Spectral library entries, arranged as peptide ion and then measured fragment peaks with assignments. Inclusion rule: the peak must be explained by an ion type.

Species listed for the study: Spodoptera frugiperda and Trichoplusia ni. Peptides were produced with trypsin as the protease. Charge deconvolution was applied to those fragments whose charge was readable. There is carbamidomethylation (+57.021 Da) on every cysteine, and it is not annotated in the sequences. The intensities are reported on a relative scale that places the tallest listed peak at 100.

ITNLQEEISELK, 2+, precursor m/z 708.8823
(129.1025, 55.5) [y(1)-H2O]
(130.0866, 37.5) [y(1)-NH3]
(147.1129, 63.1) [y(1)]
(187.1441, 100.0) [a(2)]
(197.1285, 56.3) [b(2)-H2O]
(215.1390, 86.3) [b(2)]
(260.1972, 44.3) [y(2)]
(311.1712, 44.7) [b(3)-H2O]
(329.1790, 78.5) [b(3)]
(476.2718, 39.3) [y(4)]
(589.3572, 27.9) [y(5)]
(718.4000, 24.2) [y(6)]
(847.4404, 57.4) [y(7)]
(957.4932, 19.2) [y(8)-H2O]
(958.4727, 36.2) [y(8)-NH3]
(975.4991, 35.6) [y(8)]
(1088.5879, 16.0) [y(9)]
(1202.6199, 30.7) [y(10)]
Posterior probability: 99%